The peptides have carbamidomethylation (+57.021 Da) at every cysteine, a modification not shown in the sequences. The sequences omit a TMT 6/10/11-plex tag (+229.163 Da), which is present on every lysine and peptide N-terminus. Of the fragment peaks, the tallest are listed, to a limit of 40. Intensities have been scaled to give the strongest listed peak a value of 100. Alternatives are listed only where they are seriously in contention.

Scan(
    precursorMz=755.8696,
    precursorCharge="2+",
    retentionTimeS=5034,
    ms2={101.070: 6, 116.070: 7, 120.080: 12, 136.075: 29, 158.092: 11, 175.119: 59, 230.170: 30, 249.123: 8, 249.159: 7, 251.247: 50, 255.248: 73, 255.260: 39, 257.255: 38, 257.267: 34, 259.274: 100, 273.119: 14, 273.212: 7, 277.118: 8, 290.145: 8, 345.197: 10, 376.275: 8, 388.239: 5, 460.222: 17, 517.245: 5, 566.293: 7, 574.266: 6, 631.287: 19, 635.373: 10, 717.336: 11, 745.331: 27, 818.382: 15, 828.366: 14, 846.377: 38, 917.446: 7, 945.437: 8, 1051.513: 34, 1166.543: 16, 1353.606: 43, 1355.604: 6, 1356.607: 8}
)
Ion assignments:
175.12 → y1
290.15 → y2
566.29 → y4
1051.51 → y10
1166.54 → y11
345.20 → b1
460.22 → b2
517.25 → b3
574.27 → b4
631.29 → b5
745.33 → b6
846.38 → b7
945.44 → b8
158.09 → y1-NH3
273.12 → y2-NH3
828.37 → b7-H2O
717.34 → a6
818.38 → a7
917.45 → a8
136.08 → imm Y
230.17 → tag ion
Best candidate: DDGGGNTVYLDR
Match probability: 99%
Modified residues: only the fixed ones | Formula: C60[13C]4H100N17[15N]O24 | Monoisotopic mass: 1509.7262 Da | Bonds covered: 10 of 11 | Protein match: Uncharacterized protein (MGAL_10B069471, A0A8B6C1E0) | Observed mass: 1509.725 Da | Peptide ends: one end was not made by the enzyme

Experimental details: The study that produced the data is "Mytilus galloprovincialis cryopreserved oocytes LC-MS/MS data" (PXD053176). Sample from Mytilus galloprovincialis. Protein cleavage by trypsin. The measurements were made on LTQ Orbitrap Elite.